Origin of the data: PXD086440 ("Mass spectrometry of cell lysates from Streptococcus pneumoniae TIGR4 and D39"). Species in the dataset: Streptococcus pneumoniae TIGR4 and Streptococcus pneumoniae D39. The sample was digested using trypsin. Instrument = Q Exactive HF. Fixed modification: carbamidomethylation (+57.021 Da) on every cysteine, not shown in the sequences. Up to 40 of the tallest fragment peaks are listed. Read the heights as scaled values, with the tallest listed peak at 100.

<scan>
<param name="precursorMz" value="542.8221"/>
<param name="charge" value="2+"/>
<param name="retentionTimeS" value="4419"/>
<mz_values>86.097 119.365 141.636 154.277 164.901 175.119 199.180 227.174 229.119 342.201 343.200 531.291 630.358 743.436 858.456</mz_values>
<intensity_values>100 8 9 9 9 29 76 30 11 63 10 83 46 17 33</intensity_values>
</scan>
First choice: LLDLVGLADR
Conf.: very strong
Could also be: -
Modifications: none; Formula: C48H85N13O15; Calculated monoisotopic mass: 1083.6288 Da; Intensity explained: 92%; Protein match: Methionine import ATP-binding protein MetN (metN, Q97T09); Order taken from the database: G6-D9
Annotation: imm(L/I) (86.097), y1 (175.119), a2 (199.180), b2 (227.174), int(LD) (229.119), b3 (342.201), y5 (531.291), y6 (630.358), y7 (743.436), y8 (858.456)